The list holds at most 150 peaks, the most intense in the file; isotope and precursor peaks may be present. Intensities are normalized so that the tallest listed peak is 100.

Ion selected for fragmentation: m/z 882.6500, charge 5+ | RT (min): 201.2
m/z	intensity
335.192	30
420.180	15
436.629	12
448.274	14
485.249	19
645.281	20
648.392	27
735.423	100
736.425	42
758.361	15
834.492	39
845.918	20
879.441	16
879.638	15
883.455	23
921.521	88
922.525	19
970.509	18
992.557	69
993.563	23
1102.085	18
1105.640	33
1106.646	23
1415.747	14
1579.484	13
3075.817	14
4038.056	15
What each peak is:
335.192,y3
448.274,y4
648.392,y6
735.423,y7
834.492,y8
921.521,y9
992.557,y10
1105.640,y11
1102.085,y21^2
485.249,b4
645.281,b5
758.361,b6
970.509,b8
736.425,y7 M+1
922.525,y9 M+1
993.563,y10 M+1
1106.646,y11 M+1
Candidate peptides:
1) FLSHC(+57.02)LLVTLAC(+57.02)HHPGDFTPAMHASLDKFLASVSTVLTSK	0.90
Mods: carbamidomethylation on C5 and carbamidomethylation on C12 | Elemental formula: C198H310N52O56S3 | Calculated monoisotopic mass: 4408.2170 Da | Mass error: -0.8 ppm | Bond coverage: 13 of 39 | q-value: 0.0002 | Precursor neutral mass: 4408.214 Da | Residues whose order the peaks leave open: F1-H4, L7-V8, T9-T19, P20-F29, T35-V36, T38-K40

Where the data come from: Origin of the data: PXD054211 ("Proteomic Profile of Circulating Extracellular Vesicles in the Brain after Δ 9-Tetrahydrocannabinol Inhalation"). The sample comes from Rattus norvegicus. Sample conditions: strain: Wistar; material: cerebrospinal fluid extracellular vesicles; extract: size-exclusion EV isolation, RIPA lysis, tryptic digest. Proteolysis: trypsin. Measured on Q Exactive HF-X.